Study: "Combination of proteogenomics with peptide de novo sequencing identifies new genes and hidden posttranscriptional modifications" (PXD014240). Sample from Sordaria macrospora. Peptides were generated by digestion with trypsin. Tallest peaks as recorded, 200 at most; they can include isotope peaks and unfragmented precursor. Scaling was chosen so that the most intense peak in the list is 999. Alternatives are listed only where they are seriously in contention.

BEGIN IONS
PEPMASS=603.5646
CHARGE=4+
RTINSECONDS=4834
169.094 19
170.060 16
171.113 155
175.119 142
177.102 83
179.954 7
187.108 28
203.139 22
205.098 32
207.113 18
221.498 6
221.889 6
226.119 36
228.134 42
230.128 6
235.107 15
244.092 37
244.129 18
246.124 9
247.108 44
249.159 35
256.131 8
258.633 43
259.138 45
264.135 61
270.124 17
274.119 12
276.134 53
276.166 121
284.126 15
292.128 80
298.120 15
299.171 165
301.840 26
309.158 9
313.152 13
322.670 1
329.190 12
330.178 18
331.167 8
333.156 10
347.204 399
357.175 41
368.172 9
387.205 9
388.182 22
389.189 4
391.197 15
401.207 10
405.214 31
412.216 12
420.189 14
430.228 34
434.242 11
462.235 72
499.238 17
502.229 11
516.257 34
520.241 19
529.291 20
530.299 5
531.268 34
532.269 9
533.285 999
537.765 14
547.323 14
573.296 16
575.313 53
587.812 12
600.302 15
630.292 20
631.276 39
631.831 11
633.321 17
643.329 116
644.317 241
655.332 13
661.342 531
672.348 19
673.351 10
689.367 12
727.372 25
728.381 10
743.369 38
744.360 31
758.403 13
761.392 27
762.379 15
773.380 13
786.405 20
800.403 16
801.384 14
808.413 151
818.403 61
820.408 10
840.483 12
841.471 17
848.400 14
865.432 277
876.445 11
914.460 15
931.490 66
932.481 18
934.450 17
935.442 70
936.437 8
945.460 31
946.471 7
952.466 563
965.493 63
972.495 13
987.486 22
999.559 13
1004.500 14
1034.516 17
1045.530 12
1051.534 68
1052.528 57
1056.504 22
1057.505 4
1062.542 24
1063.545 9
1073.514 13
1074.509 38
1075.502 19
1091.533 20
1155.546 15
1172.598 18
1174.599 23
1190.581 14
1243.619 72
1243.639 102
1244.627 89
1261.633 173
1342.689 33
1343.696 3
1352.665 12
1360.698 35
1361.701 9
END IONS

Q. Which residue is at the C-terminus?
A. Residue: arginine (R).

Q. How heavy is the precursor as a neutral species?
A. 2410.229 Da, from (m/z − 1.00728) × 4.

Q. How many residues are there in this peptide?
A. It contains 21 residues.

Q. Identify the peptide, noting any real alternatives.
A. AVQYLNEIKDSVVSGFQWATR
Reliability: 99%
Competing matches: none close

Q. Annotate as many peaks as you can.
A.
m/z 175.119: y1
m/z 276.166: y2
m/z 347.204: y3
m/z 533.285: y4
m/z 661.342: y5
m/z 808.413: y6
m/z 865.432: y7
m/z 952.466: y8
m/z 1051.534: y9
m/z 1352.665: y12
m/z 171.113: b2
m/z 299.171: b3
m/z 462.235: b4
m/z 575.313: b5
m/z 689.367: b6
m/z 818.403: b7
m/z 931.490: b8
m/z 1174.599: b10
m/z 587.812: b10^2
m/z 1261.633: b11
m/z 1360.698: b12
m/z 259.138: y2-NH3
m/z 329.190: y3-H2O
m/z 330.178: y3-NH3
m/z 516.257: y4-NH3
m/z 258.633: y4-NH3^2
m/z 643.329: y5-H2O
m/z 644.317: y5-NH3
m/z 848.400: y7-NH3
m/z 934.450: y8-H2O
m/z 935.442: y8-NH3
m/z 1034.516: y9-NH3
m/z 800.403: b7-H2O
m/z 801.384: b7-NH3
m/z 914.460: b8-NH3
m/z 1243.639: b11-H2O
m/z 1244.627: b11-NH3
m/z 1342.689: b12-H2O
m/z 434.242: a4
m/z 547.323: a5
m/z 177.102: internal GF-CO
m/z 187.108: internal SV
m/z 205.098: internal GF
m/z 228.134: internal VQ
m/z 244.092: internal NE
m/z 244.129: internal KD
m/z 264.135: internal QY-CO
m/z 276.134: internal FQ
m/z 292.128: internal QY
m/z 333.156: internal GFQ
m/z 357.175: internal LNE
m/z 391.197: internal VQY
m/z 405.214: internal QYL
m/z 420.189: internal SGFQ
m/z 430.228: internal KDSV
m/z 520.241: internal YLNE
m/z 1343.696: b12-H2O 13C
m/z 1361.701: b12 13C

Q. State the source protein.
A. Elongation factor 2 (SMACR_00852, A0A8S9A7J5), residues 653 to 673.

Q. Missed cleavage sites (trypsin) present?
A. 1, after K9.